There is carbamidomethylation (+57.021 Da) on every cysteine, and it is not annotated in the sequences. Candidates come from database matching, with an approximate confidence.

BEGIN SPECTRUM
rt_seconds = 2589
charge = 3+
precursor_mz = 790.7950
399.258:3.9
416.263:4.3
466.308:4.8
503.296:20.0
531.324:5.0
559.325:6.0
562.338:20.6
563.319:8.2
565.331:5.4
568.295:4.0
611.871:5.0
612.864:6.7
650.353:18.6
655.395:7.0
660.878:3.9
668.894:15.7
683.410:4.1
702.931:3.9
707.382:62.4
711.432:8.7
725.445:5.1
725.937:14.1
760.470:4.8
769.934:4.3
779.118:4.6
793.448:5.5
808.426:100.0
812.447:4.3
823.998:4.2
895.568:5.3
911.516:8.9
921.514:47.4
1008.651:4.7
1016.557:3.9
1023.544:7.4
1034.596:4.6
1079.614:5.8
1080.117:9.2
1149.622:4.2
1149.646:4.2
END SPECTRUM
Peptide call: IVVSKPGTLLDVNLLTGFSIQR
Reliability: very strong
Elemental formula: C108H184N28O31
Precursor error: -2.1 ppm
Explained intensity: 72%
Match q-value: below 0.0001
Observed mass: 2369.363 Da
Peak annotations:
mz,ion
416.263,y(3)
503.296,y(4)
650.353,y(5)
707.382,y(6)
808.426,y(7)
921.514,y(8)
1034.596,y(9)
1079.614,y(20)^2+
399.258,b(4)
895.568,b(9)
1008.651,b(10)
562.338,b(11)^2+
611.871,b(12)^2+
668.894,b(13)^2+
725.445,b(14)^2+
823.998,b(16)-17^2+
1080.117,y(20)^2+ isotope

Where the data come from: Taxonomy: Flavobacterium sp. F52. The sample: strain: DSM2064 (UW101); material: whole cells; medium: minimal A medium with xyloglucan. The proteins were cleaved with trypsin. Mass spectrometer: Orbitrap Fusion.